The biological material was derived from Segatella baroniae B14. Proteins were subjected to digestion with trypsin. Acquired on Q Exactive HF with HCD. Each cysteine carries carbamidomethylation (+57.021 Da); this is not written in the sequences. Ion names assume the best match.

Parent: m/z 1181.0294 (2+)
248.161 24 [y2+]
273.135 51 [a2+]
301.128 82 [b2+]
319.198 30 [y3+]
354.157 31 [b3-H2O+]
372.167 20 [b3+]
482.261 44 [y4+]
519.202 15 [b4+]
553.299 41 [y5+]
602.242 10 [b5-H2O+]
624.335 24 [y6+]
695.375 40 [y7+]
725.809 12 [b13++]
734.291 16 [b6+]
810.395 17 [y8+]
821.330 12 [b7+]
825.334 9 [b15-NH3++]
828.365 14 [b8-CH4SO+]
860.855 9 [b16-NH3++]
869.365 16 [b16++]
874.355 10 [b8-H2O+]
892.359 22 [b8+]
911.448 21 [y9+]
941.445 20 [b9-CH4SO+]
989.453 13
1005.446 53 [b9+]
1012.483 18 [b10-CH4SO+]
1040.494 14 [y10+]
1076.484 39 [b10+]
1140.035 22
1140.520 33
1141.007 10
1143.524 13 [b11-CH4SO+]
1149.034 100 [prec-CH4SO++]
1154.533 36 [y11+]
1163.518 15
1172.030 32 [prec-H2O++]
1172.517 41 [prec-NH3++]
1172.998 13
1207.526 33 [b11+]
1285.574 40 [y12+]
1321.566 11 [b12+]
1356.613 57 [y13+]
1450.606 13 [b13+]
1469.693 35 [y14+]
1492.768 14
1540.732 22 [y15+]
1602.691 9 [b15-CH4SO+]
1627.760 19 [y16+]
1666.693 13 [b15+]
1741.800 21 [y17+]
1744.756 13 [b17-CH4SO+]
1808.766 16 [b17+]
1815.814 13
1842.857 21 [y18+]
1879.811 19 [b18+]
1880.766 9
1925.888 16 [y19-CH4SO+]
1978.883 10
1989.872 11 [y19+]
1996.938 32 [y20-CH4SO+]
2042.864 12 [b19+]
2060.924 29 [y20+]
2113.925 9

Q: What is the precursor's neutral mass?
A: Multiplying (m/z − 1.00728) by 2 gives a neutral mass of 2360.044 Da.

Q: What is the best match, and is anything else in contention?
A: {"HYAM(ox)TNSALAMNETDAAAYATK": "almost certain, 99%"}

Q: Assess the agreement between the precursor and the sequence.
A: Compared with the calculated m/z (1181.0279), the error amounts to +1.2 ppm.

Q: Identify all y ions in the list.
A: y2, y3, y4, y5, y6, y7, y8, y9, y10, y11, y12, y13, y14, y15, y16, y17, y18, y19 and y20.

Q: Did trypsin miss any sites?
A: None present.